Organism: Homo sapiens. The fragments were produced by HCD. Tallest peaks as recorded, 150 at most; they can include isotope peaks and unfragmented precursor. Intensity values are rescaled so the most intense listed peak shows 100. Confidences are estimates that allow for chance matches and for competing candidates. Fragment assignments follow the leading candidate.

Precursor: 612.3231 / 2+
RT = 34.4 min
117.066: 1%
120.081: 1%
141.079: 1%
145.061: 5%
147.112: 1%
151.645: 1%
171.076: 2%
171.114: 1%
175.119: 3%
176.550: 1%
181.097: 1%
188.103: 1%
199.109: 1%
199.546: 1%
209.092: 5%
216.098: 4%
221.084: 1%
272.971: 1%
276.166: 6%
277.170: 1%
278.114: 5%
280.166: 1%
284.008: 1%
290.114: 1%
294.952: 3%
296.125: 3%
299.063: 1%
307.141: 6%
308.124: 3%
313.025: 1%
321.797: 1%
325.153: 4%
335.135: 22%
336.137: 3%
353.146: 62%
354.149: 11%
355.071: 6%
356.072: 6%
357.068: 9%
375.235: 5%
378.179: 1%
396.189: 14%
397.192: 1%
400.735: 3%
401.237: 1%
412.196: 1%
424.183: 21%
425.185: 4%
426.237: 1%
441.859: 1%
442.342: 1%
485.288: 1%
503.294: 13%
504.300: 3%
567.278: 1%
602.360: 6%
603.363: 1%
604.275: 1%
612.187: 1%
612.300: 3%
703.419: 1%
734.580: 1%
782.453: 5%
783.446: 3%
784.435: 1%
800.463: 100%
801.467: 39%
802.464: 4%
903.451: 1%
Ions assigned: 800.46 [y7] | 353.15 [b4] | 801.47 [y7+i] | 335.14 [b4-H2O] | 424.18 [b5] | 396.19 [a5] | 503.29 [y4] | 354.15 [b4+i] | 602.36 [y5] | 276.17 [y2] | 782.45 [y7-H2O] | 375.24 [y3] | 145.06 [SG internal] | 209.09 [b2] | 278.11 [b3-H2O] | 425.19 [b5+i] | 325.15 [a4] | 802.46 [y7+2i] | 216.10 [SGA internal] | 504.30 [y4+i] | 296.13 [b3] | 400.74 [y7²⁺] | 175.12 [y1] | 336.14 [b4-H2O+i] | 426.24 [PTVQ internal] | 397.19 [a5+i] | 401.24 [y7²⁺+i] | 199.11 [PT internal] | 181.10 [a2] | 603.36 [y5+i] | 277.17 [y2+i] | 604.28 [b7-H2O] | 485.29 [y4-H2O] | 171.11 [PT-CO internal] | 117.07 [SG-CO internal]
ID: [Gln->pyro-Glu]-QPSGAPTVQVTR (prob. 99%)
Mass error: +0.9 ppm | Bond coverage: 9 of 11 | Protein match: Neurogenin-3 (NEUROG3, Q9Y4Z2) | Species: Homo sapiens